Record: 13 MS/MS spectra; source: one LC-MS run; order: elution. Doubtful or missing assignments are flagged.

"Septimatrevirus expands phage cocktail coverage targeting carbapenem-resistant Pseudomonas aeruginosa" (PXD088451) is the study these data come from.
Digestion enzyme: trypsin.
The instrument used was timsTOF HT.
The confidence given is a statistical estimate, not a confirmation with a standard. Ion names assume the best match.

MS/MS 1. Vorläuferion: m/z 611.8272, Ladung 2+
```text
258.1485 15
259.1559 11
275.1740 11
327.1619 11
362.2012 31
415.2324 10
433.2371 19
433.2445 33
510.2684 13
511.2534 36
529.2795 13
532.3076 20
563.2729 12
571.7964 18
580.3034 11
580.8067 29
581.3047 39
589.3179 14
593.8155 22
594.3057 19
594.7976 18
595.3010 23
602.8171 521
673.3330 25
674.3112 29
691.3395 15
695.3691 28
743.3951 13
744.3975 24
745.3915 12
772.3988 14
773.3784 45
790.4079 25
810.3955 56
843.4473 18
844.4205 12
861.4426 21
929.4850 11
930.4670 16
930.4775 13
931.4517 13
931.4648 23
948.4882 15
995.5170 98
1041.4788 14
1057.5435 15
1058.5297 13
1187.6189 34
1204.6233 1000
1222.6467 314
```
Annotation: 275.1740 = y2; 362.2012 = y3; 433.2371 = y4; 532.3076 = y5; 695.3691 = y6; 810.3955 = y7; 995.5170 = y8; 691.3395 = b5; 790.4079 = b6; 861.4426 = b7; 948.4882 = b8; 258.1485 = y2-NH3; 415.2324 = y4-H2O; 510.2684 = b4-H2O; 511.2534 = b4-NH3; 673.3330 = b5-H2O; 674.3112 = b5-NH3; 772.3988 = b6-H2O; 773.3784 = b6-NH3; 844.4205 = b7-NH3; 930.4670 = b8-H2O; 931.4517 = b8-NH3; 1058.5297 = b9-H2O; 602.8171 = prec-H2O++; 1222.6467 = prec
Hits: {"QVK[+57.0215]DYVASQK": "fair"}
Measured neutral mass: 1221.640 Da

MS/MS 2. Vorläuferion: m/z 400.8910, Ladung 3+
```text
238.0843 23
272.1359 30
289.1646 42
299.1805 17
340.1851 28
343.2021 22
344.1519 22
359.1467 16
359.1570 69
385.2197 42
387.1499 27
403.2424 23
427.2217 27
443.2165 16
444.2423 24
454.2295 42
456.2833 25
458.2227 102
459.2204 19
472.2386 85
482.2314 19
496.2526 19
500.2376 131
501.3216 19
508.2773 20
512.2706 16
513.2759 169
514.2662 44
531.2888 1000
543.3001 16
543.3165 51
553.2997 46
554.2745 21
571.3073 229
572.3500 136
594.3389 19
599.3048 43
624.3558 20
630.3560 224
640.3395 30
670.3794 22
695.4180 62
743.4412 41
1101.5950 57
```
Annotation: 289.1646 = y2; 531.2888 = y4; 630.3560 = y5; 743.4412 = y6; 1101.5950 = y9; 343.2021 = b3; 458.2227 = b4; 571.3073 = b5; 670.3794 = b6; 272.1359 = y2-NH3; 385.2197 = y3-NH3; 513.2759 = y4-H2O; 514.2662 = y4-NH3; 553.2997 = b5-H2O; 554.2745 = b5-NH3; 543.3165 = a5; 359.1570 = KDN[+0.9840] internal; 443.2165 = DN[+0.9840]LV internal; 472.2386 = KDN[+0.9840]L internal
Hits: {"VKDN[+0.9840]LVELNR": "firm"}
Mods: deamidation on N4
Calculated monoisotopic mass: 1199.6510 Da
Mass error: +0.1 ppm
Intensity explained: 73%
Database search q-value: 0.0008
Source protein: Uncharacterized protein (A0A6M4B9T0)
Measured neutral mass: 1199.651 Da
Stretches of unproven order: K2-D3, E7-L8, N9-R10

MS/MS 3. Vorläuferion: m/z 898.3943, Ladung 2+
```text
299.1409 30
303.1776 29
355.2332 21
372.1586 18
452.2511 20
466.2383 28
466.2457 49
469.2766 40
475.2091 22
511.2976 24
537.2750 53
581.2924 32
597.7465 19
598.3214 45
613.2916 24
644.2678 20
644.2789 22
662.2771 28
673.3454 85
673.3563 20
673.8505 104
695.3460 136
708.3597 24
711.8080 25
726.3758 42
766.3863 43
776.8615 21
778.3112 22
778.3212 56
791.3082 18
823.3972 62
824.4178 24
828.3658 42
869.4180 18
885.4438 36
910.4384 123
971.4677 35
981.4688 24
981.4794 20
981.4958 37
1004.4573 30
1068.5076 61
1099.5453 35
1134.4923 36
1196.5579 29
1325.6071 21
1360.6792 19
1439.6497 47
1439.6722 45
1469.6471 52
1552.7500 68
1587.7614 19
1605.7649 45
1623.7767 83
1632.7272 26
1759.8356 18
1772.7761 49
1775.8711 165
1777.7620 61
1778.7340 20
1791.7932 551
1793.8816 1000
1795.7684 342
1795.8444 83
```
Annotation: nothing assigned
Hits: no peptide assigned
Measured neutral mass: 1794.774 Da

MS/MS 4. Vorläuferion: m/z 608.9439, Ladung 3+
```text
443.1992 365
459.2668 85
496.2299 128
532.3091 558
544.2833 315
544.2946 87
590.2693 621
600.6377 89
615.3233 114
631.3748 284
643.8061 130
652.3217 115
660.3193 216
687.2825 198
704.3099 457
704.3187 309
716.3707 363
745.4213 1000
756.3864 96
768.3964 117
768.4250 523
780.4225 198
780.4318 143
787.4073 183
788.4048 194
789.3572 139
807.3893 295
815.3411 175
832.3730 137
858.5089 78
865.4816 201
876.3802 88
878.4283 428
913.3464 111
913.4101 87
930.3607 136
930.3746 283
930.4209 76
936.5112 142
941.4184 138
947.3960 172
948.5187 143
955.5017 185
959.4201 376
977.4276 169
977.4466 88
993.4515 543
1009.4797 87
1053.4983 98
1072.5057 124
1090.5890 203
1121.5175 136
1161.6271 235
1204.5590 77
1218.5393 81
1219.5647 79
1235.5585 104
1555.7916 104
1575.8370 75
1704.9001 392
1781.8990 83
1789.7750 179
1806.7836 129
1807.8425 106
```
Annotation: 443.1992 = y4; 590.2693 = y5; 704.3099 = y6; 832.3730 = y7; 947.3960 = y8; 660.3193 = b6; 807.3893 = b7; 878.4283 = b8; 993.4515 = b9; 1121.5175 = b10; 1235.5585 = b11; 687.2825 = y6-NH3; 815.3411 = y7-NH3; 930.3746 = y8-NH3; 1218.5393 = b11-NH3
Hits: {"TKLDSDFADQNFN[-17.0265]GNR": "speculative", "TKLDSDFADQNFNGN[-17.0265]R": "speculative"}
Measured neutral mass: 1823.810 Da

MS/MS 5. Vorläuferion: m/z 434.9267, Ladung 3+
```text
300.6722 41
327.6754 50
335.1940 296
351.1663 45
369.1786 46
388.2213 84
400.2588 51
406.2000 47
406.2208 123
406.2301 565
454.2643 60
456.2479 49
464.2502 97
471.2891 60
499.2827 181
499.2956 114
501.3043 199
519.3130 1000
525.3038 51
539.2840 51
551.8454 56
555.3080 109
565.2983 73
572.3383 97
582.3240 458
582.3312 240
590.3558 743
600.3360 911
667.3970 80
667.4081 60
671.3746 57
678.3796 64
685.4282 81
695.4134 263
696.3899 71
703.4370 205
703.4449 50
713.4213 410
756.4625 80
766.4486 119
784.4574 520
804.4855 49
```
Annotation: 335.1940 = y3; 406.2301 = y4; 519.3130 = y5; 590.3558 = y6; 703.4370 = y7; 804.4855 = y8; 551.8454 = y10++; 600.3360 = b5; 300.6722 = b5++; 713.4213 = b6; 784.4574 = b7; 388.2213 = y4-H2O; 501.3043 = y5-H2O; 572.3383 = y6-H2O; 685.4282 = y7-H2O; 369.1786 = b3-NH3; 582.3240 = b5-H2O; 695.4134 = b6-H2O; 696.3899 = b6-NH3; 766.4486 = b7-H2O; 756.4625 = a7; 400.2588 = K[+57.0215]IT internal
Hits: {"AEK[+57.0215]ITLALATSK": "tentative", "[+57.0215]-AEKITLALATSK": "speculative"}
Measured neutral mass: 1301.758 Da

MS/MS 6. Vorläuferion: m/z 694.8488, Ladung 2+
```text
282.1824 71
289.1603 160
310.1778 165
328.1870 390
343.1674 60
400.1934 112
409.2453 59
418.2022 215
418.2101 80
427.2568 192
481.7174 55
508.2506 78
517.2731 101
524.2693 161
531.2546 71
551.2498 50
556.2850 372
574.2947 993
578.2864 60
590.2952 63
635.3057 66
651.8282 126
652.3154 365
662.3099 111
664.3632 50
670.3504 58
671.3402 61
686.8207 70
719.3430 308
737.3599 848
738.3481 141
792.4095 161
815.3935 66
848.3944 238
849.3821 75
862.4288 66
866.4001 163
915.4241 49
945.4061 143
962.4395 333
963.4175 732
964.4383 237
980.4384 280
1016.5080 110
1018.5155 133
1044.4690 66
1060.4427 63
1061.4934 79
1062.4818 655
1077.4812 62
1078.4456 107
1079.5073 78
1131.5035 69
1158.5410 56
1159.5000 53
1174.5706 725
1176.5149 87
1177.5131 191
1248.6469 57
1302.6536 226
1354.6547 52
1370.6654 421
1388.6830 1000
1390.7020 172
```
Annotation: 289.1603 = y3; 418.2022 = y4; 517.2731 = y5; 574.2947 = y6; 737.3599 = y7; 848.3944 = y8; 962.4395 = y9; 481.7174 = y9++; 1061.4934 = y10; 531.2546 = y10++; 1174.5706 = y11; 328.1870 = b3; 427.2568 = b4; 815.3935 = b7; 400.1934 = y4-H2O; 556.2850 = y6-H2O; 719.3430 = y7-H2O; 945.4061 = y9-NH3; 1044.4690 = y10-NH3; 310.1778 = b3-H2O; 409.2453 = b4-H2O; 524.2693 = b5-NH3; 635.3057 = b6-NH3; 1388.6830 = prec
Hits: {"DVLVNE[-18.0106]YGVEGGR": "fair"}
Measured neutral mass: 1387.683 Da

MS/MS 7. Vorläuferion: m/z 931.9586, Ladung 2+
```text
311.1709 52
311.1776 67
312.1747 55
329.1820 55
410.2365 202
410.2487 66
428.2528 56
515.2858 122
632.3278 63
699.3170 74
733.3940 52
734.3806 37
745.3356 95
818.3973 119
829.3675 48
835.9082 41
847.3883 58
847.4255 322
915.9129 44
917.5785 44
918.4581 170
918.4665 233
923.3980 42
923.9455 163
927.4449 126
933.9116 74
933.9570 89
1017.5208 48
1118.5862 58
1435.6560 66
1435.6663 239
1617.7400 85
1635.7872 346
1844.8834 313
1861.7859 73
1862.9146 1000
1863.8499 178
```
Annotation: 632.3278 = y5; 733.3940 = y6; 847.4255 = y7; 918.4665 = y8; 1017.5208 = y9; 1118.5862 = y10; 1435.6663 = y13; 1635.7872 = y15; 818.3973 = y15++; 329.1820 = b3; 428.2528 = b4; 515.2858 = b5; 745.3356 = b7; 311.1709 = b3-H2O; 410.2365 = b4-H2O; 829.3675 = b8-NH3; 927.4449 = b9-H2O; 835.9082 = b16-H2O++; 1862.9146 = prec
Hits: {"NITVSDDTVANTVDK[+27.9949]SR": "tentative", "NITVSDDTVANTVDKS[+27.9949]R": "tentative"}
Source protein: Uncharacterized protein (A0A6M4B9K2)
Measured neutral mass: 1861.903 Da

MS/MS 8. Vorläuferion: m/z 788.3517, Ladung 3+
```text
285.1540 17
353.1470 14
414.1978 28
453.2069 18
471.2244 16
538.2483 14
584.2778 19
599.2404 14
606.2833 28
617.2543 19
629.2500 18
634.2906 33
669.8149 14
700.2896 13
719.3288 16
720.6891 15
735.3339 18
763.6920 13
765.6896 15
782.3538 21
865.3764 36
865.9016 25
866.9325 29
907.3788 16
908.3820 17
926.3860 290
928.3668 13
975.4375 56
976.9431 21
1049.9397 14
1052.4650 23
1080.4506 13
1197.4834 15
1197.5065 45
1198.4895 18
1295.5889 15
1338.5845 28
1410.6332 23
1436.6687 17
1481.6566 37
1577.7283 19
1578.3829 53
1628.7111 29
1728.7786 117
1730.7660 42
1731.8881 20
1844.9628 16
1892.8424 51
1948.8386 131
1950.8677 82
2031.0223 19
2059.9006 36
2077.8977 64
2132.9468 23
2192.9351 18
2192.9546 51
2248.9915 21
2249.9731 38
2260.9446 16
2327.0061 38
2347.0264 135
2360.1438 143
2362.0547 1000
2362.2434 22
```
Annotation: 629.2500 = y5; 700.2896 = y6; 926.3860 = y8; 1197.5065 = y11; 1410.6332 = y13; 1481.6566 = y14; 1628.7111 = y15; 865.3764 = y16++; 1892.8424 = y17; 975.4375 = y18++; 2192.9351 = y20; 2249.9731 = y21; 285.1540 = b3; 414.1978 = b4; 471.2244 = b5; 634.2906 = b6; 735.3339 = b7; 1338.5845 = b13; 908.3820 = y8-H2O; 453.2069 = b5-H2O; 617.2543 = b6-NH3; 782.3538 = prec-H2O+++
Hits: {"LGNEGYTFANVN[+0.9840]GVPEAHDDDK": "good", "LGNEGYTFAN[+0.9840]VNGVPEAHDDDK": "speculative"}
Mods: deamidation on N12
Calculated monoisotopic mass: 2362.0349 Da
Mass error: -0.7 ppm
Intensity explained: 26%
Measured neutral mass: 2362.033 Da
Stretches of unproven order: N10-V11, N12-G13, P15-E16, H18-K22

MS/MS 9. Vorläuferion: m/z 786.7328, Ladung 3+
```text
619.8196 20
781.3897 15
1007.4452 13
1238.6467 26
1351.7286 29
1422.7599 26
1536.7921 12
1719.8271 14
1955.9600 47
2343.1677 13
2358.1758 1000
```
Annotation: 1007.4452 = y9; 1719.8271 = y15; 1955.9600 = y17; 1238.6467 = b11; 619.8196 = b11++; 1351.7286 = b12; 1422.7599 = b13; 1536.7921 = b14; 2358.1758 = prec
Hits: {"TSTIHVDVEK[+57.0215]AIANEDAFNAR": "speculative"}
Measured neutral mass: 2357.177 Da

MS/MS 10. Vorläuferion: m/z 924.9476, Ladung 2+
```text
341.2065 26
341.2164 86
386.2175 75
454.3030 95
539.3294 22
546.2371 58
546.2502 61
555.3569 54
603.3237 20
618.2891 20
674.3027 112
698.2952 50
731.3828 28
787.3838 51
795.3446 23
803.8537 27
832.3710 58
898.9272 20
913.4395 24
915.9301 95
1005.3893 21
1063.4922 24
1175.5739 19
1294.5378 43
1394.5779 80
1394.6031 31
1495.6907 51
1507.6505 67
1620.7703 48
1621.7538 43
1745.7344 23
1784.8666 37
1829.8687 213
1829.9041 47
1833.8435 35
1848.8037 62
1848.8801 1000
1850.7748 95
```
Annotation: 386.2175 = y3; 546.2502 = y4; 674.3027 = y6; 787.3838 = y7; 1294.5378 = y12; 698.2952 = y13++; 1621.7538 = y15; 341.2164 = b3; 454.3030 = b4; 555.3569 = b5; 1175.5739 = b11; 913.4395 = b9-H2O; 915.9301 = prec-H2O++; 1848.8801 = prec
Hits: {"LNILTN[+0.9840]GGM[+15.9949]MLGAC[+57.0215]PNR": "fair", "LNILTN[+0.9840]GGMM[+15.9949]LGAC[+57.0215]PNR": "speculative"}
Measured neutral mass: 1847.881 Da

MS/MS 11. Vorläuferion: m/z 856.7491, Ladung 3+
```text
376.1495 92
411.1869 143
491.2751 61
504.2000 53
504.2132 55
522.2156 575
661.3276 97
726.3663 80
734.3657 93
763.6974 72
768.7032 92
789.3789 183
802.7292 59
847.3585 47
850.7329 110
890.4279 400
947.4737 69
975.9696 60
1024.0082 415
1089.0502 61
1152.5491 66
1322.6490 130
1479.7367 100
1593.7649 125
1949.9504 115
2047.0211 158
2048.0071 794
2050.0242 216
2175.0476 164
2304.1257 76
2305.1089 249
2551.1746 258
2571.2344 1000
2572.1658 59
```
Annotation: 491.2751 = y3; 734.3657 = y5; 661.3276 = y10++; 1479.7367 = y12; 1593.7649 = y13; 890.4279 = y14++; 1949.9504 = y16; 2047.0211 = y17; 1024.0082 = y17++; 2175.0476 = y18; 2304.1257 = y19; 1152.5491 = y19++; 768.7032 = y19+++; 522.2156 = b4; 789.3789 = b7; 376.1495 = b3-H2O; 504.2132 = b4-H2O; 850.7329 = prec-H2O+++
Hits: {"YTEQPGIWNGTPYEVVQDK[+57.0215]MR": "fair", "YTEQPGIWNGTPYEVVQDKM[+57.0215]R": "speculative"}
Measured neutral mass: 2567.225 Da

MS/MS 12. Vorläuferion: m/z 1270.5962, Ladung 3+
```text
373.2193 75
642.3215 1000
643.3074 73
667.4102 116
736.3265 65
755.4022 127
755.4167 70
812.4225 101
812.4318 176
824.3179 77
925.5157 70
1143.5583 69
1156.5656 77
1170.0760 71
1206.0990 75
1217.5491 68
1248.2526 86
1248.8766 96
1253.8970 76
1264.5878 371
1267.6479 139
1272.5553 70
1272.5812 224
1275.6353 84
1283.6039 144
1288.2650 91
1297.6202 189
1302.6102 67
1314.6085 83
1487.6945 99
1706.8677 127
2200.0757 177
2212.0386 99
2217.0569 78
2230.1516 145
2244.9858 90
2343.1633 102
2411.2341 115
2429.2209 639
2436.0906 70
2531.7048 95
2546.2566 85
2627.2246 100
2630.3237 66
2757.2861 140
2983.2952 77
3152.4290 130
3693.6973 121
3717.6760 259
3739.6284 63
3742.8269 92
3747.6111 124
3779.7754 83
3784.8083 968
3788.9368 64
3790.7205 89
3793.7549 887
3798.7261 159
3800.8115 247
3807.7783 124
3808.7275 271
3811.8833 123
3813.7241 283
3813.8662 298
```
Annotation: 373.2193 = y3; 642.3215 = y6; 755.4022 = y7; 812.4225 = y8; 925.5157 = y9; 1706.8677 = y16; 2200.0757 = y21; 2627.2246 = y25; 1264.5878 = prec-NH3+++; 3808.7275 = prec
Hits: {"IDENGYM[+15.9949]TIEGC[+57.0215]PISSYGVFQYSAGQLGLPGDPTR isolated at M+1": "tentative", "IDEN[+0.9840]GYM[+15.9949]TIEGC[+57.0215]PISSYGVFQYSAGQLGLPGDPTR": "speculative"}
Measured neutral mass: 3808.767 Da (M+1 peak)

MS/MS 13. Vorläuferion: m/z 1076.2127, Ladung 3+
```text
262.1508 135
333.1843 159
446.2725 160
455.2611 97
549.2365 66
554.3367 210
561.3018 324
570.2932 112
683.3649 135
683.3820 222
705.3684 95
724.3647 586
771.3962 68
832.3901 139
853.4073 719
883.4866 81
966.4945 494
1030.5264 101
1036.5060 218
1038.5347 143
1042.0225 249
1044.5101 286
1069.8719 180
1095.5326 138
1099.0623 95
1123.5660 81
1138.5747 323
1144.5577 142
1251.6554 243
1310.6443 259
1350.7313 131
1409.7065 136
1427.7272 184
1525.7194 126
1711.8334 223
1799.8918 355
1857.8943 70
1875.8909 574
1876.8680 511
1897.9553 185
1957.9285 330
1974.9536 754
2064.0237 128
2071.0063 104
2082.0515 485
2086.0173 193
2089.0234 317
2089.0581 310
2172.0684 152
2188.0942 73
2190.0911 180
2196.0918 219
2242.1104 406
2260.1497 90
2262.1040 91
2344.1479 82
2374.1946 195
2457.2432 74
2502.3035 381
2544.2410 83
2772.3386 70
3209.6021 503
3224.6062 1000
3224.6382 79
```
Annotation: 262.1508 = y2; 333.1843 = y3; 446.2725 = y4; 561.3018 = y5; 724.3647 = y6; 853.4073 = y7; 966.4945 = y8; 1138.5747 = y10; 1251.6554 = y11; 1350.7313 = y12; 1799.8918 = y16; 1042.0225 = y19++; 1099.0623 = y20++; 2344.1479 = y21; 2457.2432 = y22; 2544.2410 = y23; 2772.3386 = y25; 455.2611 = b6; 554.3367 = b7; 683.3649 = b8; 883.4866 = b10; 1030.5264 = b11; 1144.5577 = b12; 1427.7272 = b15; 1876.8680 = b19; 2089.0234 = b21; 2190.0911 = b22; 2374.1946 = b24; 1310.6443 = b14-H2O; 1409.7065 = b15-H2O; 1525.7194 = b16-NH3; 1957.9285 = b20-H2O; 2071.0063 = b21-H2O; 2172.0684 = b22-H2O
Hits: {"VAGGVAVESLM[+15.9949]NPSVN[+0.9840]GNYVITALEYDLASR": "fair", "VAGGVAVESLM[+15.9949]NPSVNGN[+0.9840]YVITALEYDLASR": "speculative"}
Source protein: Phage protein (A0A6M4B7D8)
Measured neutral mass: 3225.616 Da